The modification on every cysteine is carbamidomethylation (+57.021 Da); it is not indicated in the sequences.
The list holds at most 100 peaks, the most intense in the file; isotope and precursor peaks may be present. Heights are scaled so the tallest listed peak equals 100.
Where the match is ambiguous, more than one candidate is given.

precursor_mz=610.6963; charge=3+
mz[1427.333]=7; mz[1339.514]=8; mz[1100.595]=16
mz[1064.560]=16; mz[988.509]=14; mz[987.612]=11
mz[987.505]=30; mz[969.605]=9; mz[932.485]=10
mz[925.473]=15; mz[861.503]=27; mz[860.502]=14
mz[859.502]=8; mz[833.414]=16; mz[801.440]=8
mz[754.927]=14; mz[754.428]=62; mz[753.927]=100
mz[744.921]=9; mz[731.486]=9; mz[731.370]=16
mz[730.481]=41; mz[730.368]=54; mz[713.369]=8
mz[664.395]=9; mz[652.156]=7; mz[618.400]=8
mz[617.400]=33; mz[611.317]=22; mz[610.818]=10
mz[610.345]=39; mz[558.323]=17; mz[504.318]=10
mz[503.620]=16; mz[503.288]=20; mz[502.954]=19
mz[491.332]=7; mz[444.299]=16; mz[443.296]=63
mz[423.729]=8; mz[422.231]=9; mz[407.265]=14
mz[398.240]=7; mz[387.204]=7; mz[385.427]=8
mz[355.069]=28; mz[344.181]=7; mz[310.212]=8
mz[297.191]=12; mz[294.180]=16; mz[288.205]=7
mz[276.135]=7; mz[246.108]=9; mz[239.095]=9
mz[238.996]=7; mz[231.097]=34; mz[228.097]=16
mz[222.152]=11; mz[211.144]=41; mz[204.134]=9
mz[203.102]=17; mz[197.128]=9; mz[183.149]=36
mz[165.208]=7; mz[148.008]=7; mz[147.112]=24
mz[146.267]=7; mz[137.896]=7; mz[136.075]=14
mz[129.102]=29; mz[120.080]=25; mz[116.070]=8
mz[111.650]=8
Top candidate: LPLPPVILGSLGDDPAKK (confidence 0.99)
Monoisotopic mass: 1829.0662 Da
Precursor mass error: +0.5 ppm
Share of listed intensity explained: 62%
Bond coverage: 10 of 17
Protein match: Cytosolic non-specific dipeptidase-like isoform X1 (LOC116307316, A0A6P8J1E9)
Residues: 77-94
Precursor neutral mass: 1829.067 Da
Matched peaks:
* 753.927 = y15(2+)
* 443.296 = y4
* 754.428 = y15(2+) isotope
* 730.368 = y7
* 730.481 = b7
* 211.144 = b2
* 183.149 = a2
* 617.400 = b6
* 987.505 = y10
* 129.102 = y1-18
* 147.112 = y1
* 503.288 = y15(3+) isotope
* 502.954 = y15(3+)
* 558.323 = y5
* 294.180 = int. PPV
* 503.620 = y15(3+) 2nd isotope
* 731.370 = y7 isotope
* 1100.595 = y11
* 444.299 = y4 isotope
* 407.265 = int. LPPV
* 754.927 = y15(2+) 2nd isotope
* 988.509 = y10 isotope
* 297.191 = int. PAK
* 222.152 = y4(2+)
* 987.612 = b10
* 504.318 = int. PLPPV
* 422.231 = y8(2+)
* 744.921 = y15-18(2+)
* 197.128 = int. PV
* 731.486 = b7 isotope
* 969.605 = b10-18
* 310.212 = int. PVI
* 618.400 = b6 isotope

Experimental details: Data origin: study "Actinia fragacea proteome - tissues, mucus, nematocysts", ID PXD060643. The material is from Actinia fragacea. Sample conditions: material: nematocysts; extract: SDT buffer protein extract, trypsin digest. The digestion used trypsin. The mass spectrometer was Q Exactive HF.